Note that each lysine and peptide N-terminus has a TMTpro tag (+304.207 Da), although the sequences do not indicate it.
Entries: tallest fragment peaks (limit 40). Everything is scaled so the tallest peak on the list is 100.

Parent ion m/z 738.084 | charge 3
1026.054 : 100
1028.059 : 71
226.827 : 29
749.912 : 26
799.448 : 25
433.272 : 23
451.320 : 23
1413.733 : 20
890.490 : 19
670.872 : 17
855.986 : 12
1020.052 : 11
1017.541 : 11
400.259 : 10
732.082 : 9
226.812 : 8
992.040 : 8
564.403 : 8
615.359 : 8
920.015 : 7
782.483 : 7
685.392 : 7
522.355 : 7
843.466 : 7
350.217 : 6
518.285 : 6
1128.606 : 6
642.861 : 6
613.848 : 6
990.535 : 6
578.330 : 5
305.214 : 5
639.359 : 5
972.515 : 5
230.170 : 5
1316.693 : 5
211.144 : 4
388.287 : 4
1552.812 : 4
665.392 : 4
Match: QPIRPTSVGEEVLQQAR
Confidence in the match: 99%
Other contenders: none in contention
Modifications: only the fixed ones
Molecular formula: C89[13C]7H163N27[15N]2O30
Intensity explained: 37%
Bond coverage: 10 of 16
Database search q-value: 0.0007
Protein match: Transcriptional regulator, LysR family (oxyR, Q6MJZ8)
Residues: 53-69
Assignments:
749.91 → b11^2+
799.45 → b12^2+
433.27 → b1
1413.73 → y13
890.49 → y16^2+
855.99 → b13^2+
400.26 → b4^2+
732.08 → precursor-18^3+
615.36 → y5
920.02 → b14^2+
782.48 → b4-17
685.39 → b10^2+
843.47 → y7
1128.61 → y10
305.21 → cleaved tag
972.52 → y8
1316.69 → y12
1552.81 → y14-17

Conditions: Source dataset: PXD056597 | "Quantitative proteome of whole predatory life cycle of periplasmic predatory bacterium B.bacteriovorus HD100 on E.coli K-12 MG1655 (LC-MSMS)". The sample was prepared from Bdellovibrio bacteriovorus HD100. Conditions of this sample: strain: HD100 and K-12 MG1655; material: cell pellet; genotype: wild type; medium: Ca/HEPES buffer. The sample was digested using trypsin. The instrument used was Orbitrap Fusion Lumos.